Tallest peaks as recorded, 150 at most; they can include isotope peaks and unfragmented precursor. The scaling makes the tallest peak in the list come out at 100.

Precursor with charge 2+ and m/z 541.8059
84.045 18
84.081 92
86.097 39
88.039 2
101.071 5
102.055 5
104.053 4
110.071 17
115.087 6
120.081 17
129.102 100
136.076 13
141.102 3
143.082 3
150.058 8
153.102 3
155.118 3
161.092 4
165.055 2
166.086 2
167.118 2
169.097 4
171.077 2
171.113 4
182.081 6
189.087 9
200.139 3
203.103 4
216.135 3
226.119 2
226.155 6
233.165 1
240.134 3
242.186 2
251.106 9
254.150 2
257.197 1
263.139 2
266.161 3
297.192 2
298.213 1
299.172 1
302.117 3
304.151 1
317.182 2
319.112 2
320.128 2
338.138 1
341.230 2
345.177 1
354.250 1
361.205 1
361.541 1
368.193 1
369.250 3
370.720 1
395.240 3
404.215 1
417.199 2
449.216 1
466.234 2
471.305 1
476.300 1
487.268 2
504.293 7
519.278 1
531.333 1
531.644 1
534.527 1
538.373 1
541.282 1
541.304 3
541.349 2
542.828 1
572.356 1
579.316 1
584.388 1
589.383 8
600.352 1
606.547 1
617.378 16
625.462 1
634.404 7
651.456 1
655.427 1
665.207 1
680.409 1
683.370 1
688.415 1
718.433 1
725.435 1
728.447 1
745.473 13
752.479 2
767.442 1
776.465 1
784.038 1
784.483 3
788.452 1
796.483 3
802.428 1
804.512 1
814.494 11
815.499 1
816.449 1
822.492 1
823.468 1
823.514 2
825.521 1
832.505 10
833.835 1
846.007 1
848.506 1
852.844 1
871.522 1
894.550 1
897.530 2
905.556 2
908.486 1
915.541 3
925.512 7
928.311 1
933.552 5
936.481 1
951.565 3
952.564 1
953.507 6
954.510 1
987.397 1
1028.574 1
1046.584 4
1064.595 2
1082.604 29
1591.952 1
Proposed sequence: RALYIKSTM [99%]
Mods: none
Elemental formula: C48H83N13O13S
Intensity explained: 46%
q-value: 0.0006
Protein: Large ribosomal subunit protein uL1 (RPL10A, P62906)
Taxon: Homo sapiens
Neutral mass: 1081.597 Da
Order not fixed by the main ion series: R1-L3
Peaks accounted for:
150.058	y(1)
251.106	y(2)
338.138	y(3)
466.234	y(4)
579.316	y(5)
341.230	b(3)
504.293	b(4)
617.378	b(5)
745.473	b(6)
832.505	b(7)
933.552	b(8)
320.128	y(3)-H2O
908.486	y(8)-H2O
487.268	b(4)-NH3
600.352	b(5)-NH3
728.447	b(6)-NH3
814.494	b(7)-H2O
915.541	b(8)-H2O
476.300	a(4)
589.383	a(5)
804.512	a(7)
905.556	a(8)
1082.604	p
299.172	int. KST-H2O
317.182	int. KST
84.081	imm K-NH3
86.097	imm L/I
104.053	imm M
136.076	imm Y
815.499	b(7)-H2O M+1

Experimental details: Species listed for the study: Homo sapiens and Human immunodeficiency virus 1. Sample conditions: strain: CD4.221-C*12:02; material: B lymphoblastoid cells; treatment: HIV-1 NL4-3 PolV472A infection; genotype: virus Pol V472A mutant; time: 3 days post infection; extract: HLA class I peptides (W6/32 immunoprecipitation); fraction: even fraction pool. Proteolytic digestion was not part of the sample preparation. Spectra from Q Exactive HF.